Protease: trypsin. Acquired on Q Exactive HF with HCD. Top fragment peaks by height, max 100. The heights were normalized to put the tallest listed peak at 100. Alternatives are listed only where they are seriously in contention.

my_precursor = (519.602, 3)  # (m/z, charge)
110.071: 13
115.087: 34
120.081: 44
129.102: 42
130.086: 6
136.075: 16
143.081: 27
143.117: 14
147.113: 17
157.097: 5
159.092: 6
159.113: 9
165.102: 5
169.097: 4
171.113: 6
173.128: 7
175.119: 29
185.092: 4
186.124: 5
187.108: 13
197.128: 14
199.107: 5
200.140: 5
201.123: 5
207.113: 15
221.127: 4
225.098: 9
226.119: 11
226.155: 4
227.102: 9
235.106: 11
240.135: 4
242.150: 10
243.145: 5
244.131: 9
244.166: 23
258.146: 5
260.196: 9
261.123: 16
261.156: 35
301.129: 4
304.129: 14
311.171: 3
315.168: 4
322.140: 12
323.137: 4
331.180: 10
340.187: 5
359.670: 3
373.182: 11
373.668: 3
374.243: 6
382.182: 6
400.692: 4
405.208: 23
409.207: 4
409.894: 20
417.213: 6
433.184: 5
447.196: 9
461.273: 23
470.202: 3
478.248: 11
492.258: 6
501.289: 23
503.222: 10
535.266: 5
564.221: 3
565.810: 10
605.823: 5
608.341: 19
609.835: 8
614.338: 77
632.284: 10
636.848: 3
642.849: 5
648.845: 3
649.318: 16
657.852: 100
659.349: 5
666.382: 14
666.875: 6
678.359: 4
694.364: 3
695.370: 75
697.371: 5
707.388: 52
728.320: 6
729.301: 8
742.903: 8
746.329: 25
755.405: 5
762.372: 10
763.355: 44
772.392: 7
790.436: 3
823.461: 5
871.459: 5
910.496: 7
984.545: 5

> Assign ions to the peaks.
147.113: y1
261.156: y2
374.243: y3
461.273: y4
608.341: y5
695.370: y6
200.140: b2
331.180: b3
478.248: b4
535.266: b5
649.318: b6
763.355: b7
382.182: b7^2
129.102: y1-H2O
130.086: y1-NH3
243.145: y2-H2O
244.131: y2-NH3
632.284: b6-NH3
746.329: b7-NH3
373.668: b7-NH3^2
304.129: int(SFS-H2O)
315.168: int(SIN)
322.140: int(SFS)
433.184: int(FGNN)
120.081: immonium F

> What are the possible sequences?
1. KAMFGNNVSFSINK, very strong

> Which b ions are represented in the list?
b2, b3, b4, b5, b6 and b7.

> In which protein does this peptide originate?
Large ribosomal subunit protein bL28 (rpmB, A0A1H4J771, Maribacter dokdonensis), residues 11 to 24 (not unique: other genes encoding it, 1).

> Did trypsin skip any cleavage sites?
Cleavage did not occur after K1; the total is 1.

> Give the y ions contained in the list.
y1, y2, y3, y4, y5 and y6.